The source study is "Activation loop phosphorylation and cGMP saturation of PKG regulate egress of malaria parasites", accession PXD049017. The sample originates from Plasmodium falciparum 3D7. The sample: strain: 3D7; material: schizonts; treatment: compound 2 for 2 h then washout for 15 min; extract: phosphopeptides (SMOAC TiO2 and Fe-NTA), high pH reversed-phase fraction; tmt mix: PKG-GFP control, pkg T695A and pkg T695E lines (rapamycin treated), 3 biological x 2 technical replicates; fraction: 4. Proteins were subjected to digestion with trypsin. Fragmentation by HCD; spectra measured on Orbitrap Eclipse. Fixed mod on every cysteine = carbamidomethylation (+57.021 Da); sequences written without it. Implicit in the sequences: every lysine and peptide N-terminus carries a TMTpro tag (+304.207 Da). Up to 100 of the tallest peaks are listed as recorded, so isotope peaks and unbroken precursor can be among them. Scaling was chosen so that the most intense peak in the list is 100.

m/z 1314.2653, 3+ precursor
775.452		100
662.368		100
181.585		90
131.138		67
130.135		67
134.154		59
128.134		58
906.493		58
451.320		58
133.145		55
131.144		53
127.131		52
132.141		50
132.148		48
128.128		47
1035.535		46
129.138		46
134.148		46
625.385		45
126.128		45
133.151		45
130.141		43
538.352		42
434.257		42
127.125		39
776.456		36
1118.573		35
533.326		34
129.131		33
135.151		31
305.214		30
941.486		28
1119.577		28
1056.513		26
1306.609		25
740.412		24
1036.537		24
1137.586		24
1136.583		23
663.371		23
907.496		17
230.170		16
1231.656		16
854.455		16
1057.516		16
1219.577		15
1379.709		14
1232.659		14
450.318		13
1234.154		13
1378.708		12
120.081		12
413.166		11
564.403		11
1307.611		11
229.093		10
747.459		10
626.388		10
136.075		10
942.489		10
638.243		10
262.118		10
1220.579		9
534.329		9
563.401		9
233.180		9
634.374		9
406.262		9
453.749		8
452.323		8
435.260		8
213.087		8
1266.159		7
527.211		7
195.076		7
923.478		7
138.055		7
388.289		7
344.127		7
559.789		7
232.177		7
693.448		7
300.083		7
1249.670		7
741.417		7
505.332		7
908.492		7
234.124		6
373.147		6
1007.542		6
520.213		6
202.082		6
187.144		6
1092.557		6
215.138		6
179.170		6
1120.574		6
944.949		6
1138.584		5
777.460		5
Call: EVELMETIENLS(ph)DDIGSNNFSYDSNDSSK - moderate; EVELMETIENLSDDIGS(ph)NNFSYDSNDSSK - very weak
Localization is not certain.
Protein: Uncharacterized protein (PF3D7_1328300, Q8IE43)
Residues: 29-57
Species: Plasmodium falciparum
Observed mass: 3939.774 Da
Labelled peaks (first sequence): b4 (775.452) | b3 (662.368) | reporter ion (131.138) | reporter ion (130.135) | reporter ion (134.154) | reporter ion (128.134) | b5 (906.493) | y1 (451.320) | reporter ion (133.145) | reporter ion (131.144) | reporter ion (127.131) | reporter ion (132.141) | reporter ion (132.148) | reporter ion (128.128) | b6 (1035.535) | reporter ion (129.138) | reporter ion (134.148) | y3 (625.385) | reporter ion (126.128) | reporter ion (133.151) | reporter ion (130.141) | y2 (538.352) | b1 (434.257) | reporter ion (127.125) | b4 M+1 (776.456) | b7-H2O (1118.573) | b2 (533.326) | reporter ion (129.131) | reporter ion (135.151) | cleaved tag (305.214) | y6 (941.486) | b7-H2O M+1 (1119.577) | y7 (1056.513) | y9 (1306.609) | y4 (740.412) | b6 M+1 (1036.537) | b7 M+1 (1137.586) | b7 (1136.583) | b3 M+1 (663.371) | b5 M+1 (907.496) | b8-H2O (1231.656) | y5 (854.455) | y7 M+1 (1057.516) | y8 (1219.577) | b9 M+1 (1379.709) | b8-H2O M+1 (1232.659) | b9 (1378.708) | immonium F (120.081) | y9 M+1 (1307.611) | int NN (229.093) | a4 (747.459) | y3 M+1 (626.388) | immonium Y (136.075) | y6 M+1 (942.489) | int NF (262.118) | y8 M+1 (1220.579) | b2 M+1 (534.329) | a3 (634.374) | a1 (406.262) | y1 M+1 (452.323) | b1 M+1 (435.260) | y6-H2O (923.478) | b8 (1249.670) | y4 M+1 (741.417) | a2 (505.332) | b5 M+2 (908.492) | int NF-CO (234.124) | int GSNN (373.147) | a6 (1007.542) | int SN (202.082) | int TI-CO (187.144) | int TI (215.138) | b7-H2O M+2 (1120.574) | b7 M+2 (1138.584) | b4 M+2 (777.460)